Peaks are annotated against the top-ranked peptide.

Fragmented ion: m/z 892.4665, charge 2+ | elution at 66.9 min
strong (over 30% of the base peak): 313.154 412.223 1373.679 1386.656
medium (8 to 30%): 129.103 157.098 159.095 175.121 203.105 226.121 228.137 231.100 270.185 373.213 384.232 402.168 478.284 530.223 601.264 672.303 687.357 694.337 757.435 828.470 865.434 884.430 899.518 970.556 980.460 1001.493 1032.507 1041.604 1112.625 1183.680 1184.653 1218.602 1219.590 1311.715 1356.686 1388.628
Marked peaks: {"y1 +R": 175.121, "y10": 1032.507, "y13 +PAW": 1386.656, "b3 +LGV": 270.185}
Sequence: LGVQPAWGSAEAVDIDR
Confidence: 50%
Measured neutral mass: 1782.918 Da

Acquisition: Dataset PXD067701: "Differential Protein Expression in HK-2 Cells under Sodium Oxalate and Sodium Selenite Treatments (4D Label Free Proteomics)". Taxon: Homo sapiens. Sample conditions: strain: HK-2; material: cells. The protease here was trypsin. Precursors were fragmented using HCD; instrument: Q Exactive.